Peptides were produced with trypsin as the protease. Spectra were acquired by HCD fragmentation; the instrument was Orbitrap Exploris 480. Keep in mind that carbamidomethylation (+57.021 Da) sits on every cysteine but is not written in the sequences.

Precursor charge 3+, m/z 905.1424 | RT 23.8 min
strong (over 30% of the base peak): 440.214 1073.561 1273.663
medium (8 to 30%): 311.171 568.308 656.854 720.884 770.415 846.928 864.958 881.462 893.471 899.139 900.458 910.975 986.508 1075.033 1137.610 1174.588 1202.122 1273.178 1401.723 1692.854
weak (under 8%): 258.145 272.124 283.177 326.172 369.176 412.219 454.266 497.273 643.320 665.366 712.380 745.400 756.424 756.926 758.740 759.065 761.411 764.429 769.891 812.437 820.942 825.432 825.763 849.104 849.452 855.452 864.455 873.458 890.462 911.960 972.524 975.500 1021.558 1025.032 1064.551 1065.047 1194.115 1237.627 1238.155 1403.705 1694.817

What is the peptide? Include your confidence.
APAAEKPVEKPGHQVTSPFVGTFYR, probability 0.99

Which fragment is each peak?
440.21: b5
1273.66: y11
568.31: b6
1174.59: y10
899.14: prec-H2O³⁺
986.51: y8
770.42: b15²⁺
311.17: b4
881.46: y24³⁺
846.93: y15²⁺
1137.61: y20²⁺
720.88: b14²⁺
656.85: b13²⁺
1401.72: y12
1202.12: y21²⁺
910.98: y16²⁺
1692.85: y15
893.47: b9
864.96: b17²⁺ isotope
412.22: a5
369.18: int. PAAE
283.18: a4
864.46: b17²⁺
820.94: b16²⁺
825.76: y22³⁺ isotope
1021.56: b10
497.27: int. PAAEK
1065.05: y19-NH3²⁺
643.32: y5
454.27: int. EKPV
769.89: y13²⁺
975.50: y17²⁺
855.45: b17-H2O²⁺
825.43: y22³⁺
665.37: b7
1025.03: y18²⁺
326.17: int. PVE
1064.55: b21²⁺
812.44: b16-NH3²⁺
272.12: int. AAE
764.43: b8
761.41: b15-H2O²⁺
258.15: int. EK